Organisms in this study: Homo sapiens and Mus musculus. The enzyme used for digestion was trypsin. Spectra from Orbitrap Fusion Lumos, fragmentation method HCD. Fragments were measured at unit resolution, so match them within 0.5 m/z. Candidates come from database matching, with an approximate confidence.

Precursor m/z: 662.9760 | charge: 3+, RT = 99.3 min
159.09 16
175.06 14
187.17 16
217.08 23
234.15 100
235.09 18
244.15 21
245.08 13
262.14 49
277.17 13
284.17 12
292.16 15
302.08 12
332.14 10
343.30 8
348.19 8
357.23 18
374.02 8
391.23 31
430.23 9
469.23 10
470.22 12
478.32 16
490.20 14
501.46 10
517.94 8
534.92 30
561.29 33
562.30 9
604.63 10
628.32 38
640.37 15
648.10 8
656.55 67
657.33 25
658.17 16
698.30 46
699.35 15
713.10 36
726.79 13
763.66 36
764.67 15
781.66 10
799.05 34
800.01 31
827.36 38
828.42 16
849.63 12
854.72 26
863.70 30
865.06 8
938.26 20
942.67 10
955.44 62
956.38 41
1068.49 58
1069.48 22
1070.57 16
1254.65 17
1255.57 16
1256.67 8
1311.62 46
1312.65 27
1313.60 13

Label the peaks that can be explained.
y_1 +R 175.06 | y_3 +C[Nethylmaleimide]S 490.20 | y_4 +A 561.29 | y_5 +H 698.30 | y_6 +E 827.36 | y_7 +Q 955.44 | y_7^2+ 478.32 | y_8 +L 1068.49 | y_8^2+ 534.92 | y_9 +W 1254.65 | y_10 +G 1311.62 | y_10^2+ 656.55 | y_11^2+ +L 713.10 | y_12^2+ +T 763.66 | y_13^2+ +A 799.05 | b_3 +NFE 391.23 | a_2 234.15 | b_2-H2O or y_2-H2O 244.15 | y_2 or b_2 262.14 | y_14^2+ or b_14^2+ 863.70 | imm. W 159.09 | y_4 13C 562.30 | y_5 13C 699.35 | y_6 13C 828.42 | y_7 13C 956.38 | y_8 13C 1069.48 | y_9 13C 1255.57 | y_10 13C 1312.65

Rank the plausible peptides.
NFEATLGWLQEHAC[Nethylmaleimide]SR
Assignment confidence: 0.99
Other possibilities: none

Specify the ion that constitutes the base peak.
The signal at m/z 234.15 corresponds to a_2, namely the first 2 residues (NF), charge 1+, minus CO.

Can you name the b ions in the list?
b3.